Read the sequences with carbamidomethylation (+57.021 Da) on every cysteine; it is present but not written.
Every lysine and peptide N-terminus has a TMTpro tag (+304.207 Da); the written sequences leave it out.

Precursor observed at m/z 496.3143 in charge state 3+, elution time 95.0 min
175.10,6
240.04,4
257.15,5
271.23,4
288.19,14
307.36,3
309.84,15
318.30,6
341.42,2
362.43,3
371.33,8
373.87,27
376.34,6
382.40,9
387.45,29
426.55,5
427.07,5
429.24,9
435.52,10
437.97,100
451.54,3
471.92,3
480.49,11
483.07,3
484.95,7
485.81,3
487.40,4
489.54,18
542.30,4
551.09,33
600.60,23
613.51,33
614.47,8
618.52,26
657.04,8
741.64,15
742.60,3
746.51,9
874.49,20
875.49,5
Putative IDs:
- ALEQQILVLR (99%)
PTMs: only the fixed ones; Formula: C61[13C]7H120N16[15N]2O18; Calculated mass: 1485.9204 Da; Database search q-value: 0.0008; Source protein: Rootletin (Crocc, Q8CJ40); Location: 818-827; Organism: Mus musculus; Specificity: one end was not made by the enzyme
Marked peaks:
mz,ion
175.10,y1
288.19,y2
387.45,y3
613.51,y5
307.36,y5++
741.64,y6
371.33,y6++
435.52,y7++
376.34,b1
489.54,b2
618.52,b3
309.84,b3++
746.51,b4
373.87,b4++
874.49,b5
437.97,b5++
551.09,b7++
600.60,b8++
657.04,b9++
271.23,y2-NH3
614.47,y5 isotope
742.60,y6 isotope
875.49,b5 isotope

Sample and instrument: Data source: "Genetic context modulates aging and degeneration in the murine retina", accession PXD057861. The sample was prepared from Mus musculus. Sample conditions: material: retina; mixed conditions: nine mouse strains at 4, 12 and 18 months, both sexes, plus pooled carrier channel. For digestion, trypsin was used. Mass spectrometer Orbitrap Eclipse, fragmentation CID. Low-resolution MS/MS; allow 0.5 m/z on fragment masses.